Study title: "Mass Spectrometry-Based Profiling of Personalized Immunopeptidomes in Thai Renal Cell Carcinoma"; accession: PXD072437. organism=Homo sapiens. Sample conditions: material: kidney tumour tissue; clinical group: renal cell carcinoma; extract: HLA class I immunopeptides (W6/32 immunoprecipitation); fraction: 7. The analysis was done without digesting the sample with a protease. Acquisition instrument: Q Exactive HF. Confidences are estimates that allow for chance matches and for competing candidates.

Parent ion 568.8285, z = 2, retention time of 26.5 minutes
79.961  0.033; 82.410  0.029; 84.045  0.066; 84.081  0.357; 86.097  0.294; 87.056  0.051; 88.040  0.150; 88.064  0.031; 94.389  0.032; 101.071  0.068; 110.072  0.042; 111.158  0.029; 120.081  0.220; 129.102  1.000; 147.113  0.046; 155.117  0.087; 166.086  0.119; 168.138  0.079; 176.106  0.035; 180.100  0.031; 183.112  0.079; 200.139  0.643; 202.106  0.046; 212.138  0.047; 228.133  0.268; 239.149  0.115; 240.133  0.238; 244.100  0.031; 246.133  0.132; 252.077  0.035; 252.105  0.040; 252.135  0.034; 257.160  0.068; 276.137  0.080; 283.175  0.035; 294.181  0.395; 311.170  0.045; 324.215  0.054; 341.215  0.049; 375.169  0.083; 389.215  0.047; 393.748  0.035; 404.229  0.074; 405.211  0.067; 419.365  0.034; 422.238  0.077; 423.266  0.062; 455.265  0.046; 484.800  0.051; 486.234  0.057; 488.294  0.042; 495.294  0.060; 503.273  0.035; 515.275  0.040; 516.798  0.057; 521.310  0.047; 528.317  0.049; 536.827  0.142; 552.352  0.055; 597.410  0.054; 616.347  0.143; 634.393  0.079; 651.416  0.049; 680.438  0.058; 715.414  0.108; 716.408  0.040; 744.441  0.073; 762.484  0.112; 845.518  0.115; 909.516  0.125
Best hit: NLM(ox)KLVQKF (confidence 0.99)
Chemical formula: C52H89N13O13S | Intensity explained: 57% | Backbone bonds with an ion: 7 of 8 | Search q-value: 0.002 | Protein match: Serine/threonine-protein phosphatase 2A 65 kDa regulatory subunit A beta isoform (PPP2R1B, P30154) | Position in protein: 477-485 | Organism: Homo sapiens | Precursor neutral mass: 1135.642 Da
Assignments: immonium Q-NH3 (84.045) | immonium K-NH3 (84.081) | immonium L/I (86.097) | a1 (87.056) | immonium Q (101.071) | immonium F (120.081) | y1 (166.086) | a2 (200.139) | b2 (228.133) | b4²⁺ (252.135) | int QK (257.160) | int M(ox)K (276.137) | y2 (294.181) | b3-CH4SO (311.170) | int LVQ (341.215) | b3 (375.169) | y3-H2O (404.229) | y3-NH3 (405.211) | y3 (422.238) | y7-CH4SO²⁺ (423.266) | y7²⁺ (455.265) | b4-NH3 (486.234) | y4 (521.310) | p-CH4SO²⁺ (536.827) | b5-CH4SO (552.352) | b5 (616.347) | y5 (634.393) | b6-CH4SO (651.416) | b6 (715.414) | y6 (762.484) | y7-CH4SO (845.518) | y7 (909.516)